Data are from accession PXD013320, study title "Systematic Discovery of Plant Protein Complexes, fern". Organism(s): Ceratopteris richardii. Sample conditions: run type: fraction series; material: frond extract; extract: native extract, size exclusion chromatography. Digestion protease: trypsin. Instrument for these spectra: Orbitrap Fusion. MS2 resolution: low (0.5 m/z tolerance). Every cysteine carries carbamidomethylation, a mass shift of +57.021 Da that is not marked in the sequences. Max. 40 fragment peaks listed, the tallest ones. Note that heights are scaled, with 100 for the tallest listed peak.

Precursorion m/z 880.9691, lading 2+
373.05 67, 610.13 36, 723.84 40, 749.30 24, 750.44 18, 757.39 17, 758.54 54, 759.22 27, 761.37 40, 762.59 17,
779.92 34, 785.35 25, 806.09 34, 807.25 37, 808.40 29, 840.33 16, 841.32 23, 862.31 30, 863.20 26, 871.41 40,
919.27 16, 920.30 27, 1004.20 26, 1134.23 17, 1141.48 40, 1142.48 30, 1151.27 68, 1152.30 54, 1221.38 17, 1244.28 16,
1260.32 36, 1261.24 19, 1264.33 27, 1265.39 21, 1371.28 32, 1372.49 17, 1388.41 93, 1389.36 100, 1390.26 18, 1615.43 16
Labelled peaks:
373.05 y3+ +PEK
1004.20 y8+
1151.27 y9+ +F
1264.33 y10+ +I
610.13 b6+
757.39 b7+ +F
1260.32 b11+
1388.41 b12+ +Q
759.22 y6-NH3+
1134.23 y9-NH3+
1152.30 y9+ M+1
1261.24 b11+ M+1
1265.39 y10+ M+1
1389.36 b12+ M+1
ID: GVVQLIFNNQFQPEK [90%]
PTMs: none; Formula: C81H125N21O23; Organism: Ceratopteris richardii